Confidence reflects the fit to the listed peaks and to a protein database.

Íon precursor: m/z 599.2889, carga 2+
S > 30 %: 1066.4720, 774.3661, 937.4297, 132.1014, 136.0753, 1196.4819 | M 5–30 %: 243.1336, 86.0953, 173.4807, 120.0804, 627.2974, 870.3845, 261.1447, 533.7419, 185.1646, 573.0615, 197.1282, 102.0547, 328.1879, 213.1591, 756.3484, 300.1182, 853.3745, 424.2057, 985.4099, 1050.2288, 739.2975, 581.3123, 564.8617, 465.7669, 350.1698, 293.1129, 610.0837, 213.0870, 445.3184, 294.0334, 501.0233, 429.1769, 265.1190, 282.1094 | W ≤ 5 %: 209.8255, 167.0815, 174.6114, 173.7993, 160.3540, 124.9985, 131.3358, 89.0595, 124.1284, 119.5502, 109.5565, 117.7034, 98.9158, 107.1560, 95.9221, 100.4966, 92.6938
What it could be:
#1 VLDPDSFYEL | 0.99
Mods: none; Elemental formula: C56H80N10O19; Calculated monoisotopic mass: 1196.5601 Da; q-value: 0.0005; Source protein: Transcription factor E3 (TFE3, P19532); Position in protein: 58-67; Species: Homo sapiens; Order taken from the database: V1-L2, P4-S6
Peaks accounted for: 1066.47 b9; 774.37 b7; 937.43 b8; 132.10 y1; 136.08 immonium Y; 243.13 y2-H2O; 86.10 immonium L/I; 120.08 immonium F; 627.30 b6; 870.38 y7; 261.14 y2; 185.16 a2; 102.05 immonium E; 328.19 b3; 213.16 b2; 756.35 b7-H2O; 300.12 int(PDS); 424.21 y3; 985.41 y8; 739.30 int(PDSFYE); 293.11 int(YE); 213.09 int(DP); 265.12 int(YE-CO); 282.11 int(PDS-H2O)

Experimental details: The sample was taken from Homo sapiens. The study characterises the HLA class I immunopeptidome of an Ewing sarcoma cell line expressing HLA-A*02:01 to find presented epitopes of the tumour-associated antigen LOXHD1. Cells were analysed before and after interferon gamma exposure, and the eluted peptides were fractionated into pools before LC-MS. Conditions of this sample: run type: fraction series; strain: SK-N-MC expressing HLA-A*02:01; material: cells; health: Ewing sarcoma; treatment: untreated; extract: HLA class I peptides (bb7.2 immunoprecipitation); fraction: 2. No digest: the peptides were measured without adding a protease. Spectrometer: Orbitrap Fusion.